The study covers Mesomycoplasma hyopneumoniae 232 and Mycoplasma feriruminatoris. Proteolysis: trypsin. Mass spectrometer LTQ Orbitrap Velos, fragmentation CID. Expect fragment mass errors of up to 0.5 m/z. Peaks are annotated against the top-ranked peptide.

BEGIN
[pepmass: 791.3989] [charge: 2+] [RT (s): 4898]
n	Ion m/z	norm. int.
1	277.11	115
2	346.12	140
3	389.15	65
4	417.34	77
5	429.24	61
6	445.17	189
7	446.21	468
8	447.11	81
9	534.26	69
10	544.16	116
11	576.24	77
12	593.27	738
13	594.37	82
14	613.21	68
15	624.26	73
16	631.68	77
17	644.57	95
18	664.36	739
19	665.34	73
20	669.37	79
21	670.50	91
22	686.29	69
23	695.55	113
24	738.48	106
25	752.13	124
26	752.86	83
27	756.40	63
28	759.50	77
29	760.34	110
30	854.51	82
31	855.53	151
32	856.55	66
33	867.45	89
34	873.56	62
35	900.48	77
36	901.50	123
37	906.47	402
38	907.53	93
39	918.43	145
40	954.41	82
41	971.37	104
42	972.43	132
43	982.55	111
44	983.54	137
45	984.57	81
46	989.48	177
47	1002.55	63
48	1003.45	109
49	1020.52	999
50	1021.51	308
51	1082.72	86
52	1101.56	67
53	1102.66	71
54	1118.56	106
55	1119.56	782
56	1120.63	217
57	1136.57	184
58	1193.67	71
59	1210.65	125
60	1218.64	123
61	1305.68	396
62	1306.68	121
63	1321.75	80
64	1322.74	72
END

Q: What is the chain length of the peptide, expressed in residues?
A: Residue count: 14.

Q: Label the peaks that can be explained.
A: 1020.52 = y9, 1119.56 = y10, 664.36 = y6, 593.27 = y5, 446.21 = y4, 906.47 = y8, 1305.68 = y12, 1021.51 = y9 isotope, 1120.63 = y10 isotope, 445.17 = b4-18, 1136.57 = b10, 989.48 = b9, 918.43 = b8, 346.12 = b3-18, 972.43 = b9-17, 1218.64 = y11, 901.50 = b8-17, 1306.68 = y12 isotope, 277.11 = b2, 760.34 = y7-17, 1003.45 = y9-17, 1118.56 = b10-18, 907.53 = y8 isotope, 594.37 = y5 isotope, 447.11 = y4 isotope, 1321.75 = b12, 576.24 = y5-17, 900.48 = b8-18, 759.50 = y7-18, 665.34 = y6 isotope, 1322.74 = b12 isotope, 1193.67 = b11, 1102.66 = y10-17, 534.26 = a5, 1101.56 = y10-18, 389.15 = y3, 1002.55 = y9-18, 429.24 = y4-17

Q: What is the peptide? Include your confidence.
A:
* FESVVNELAFGQNK	0.99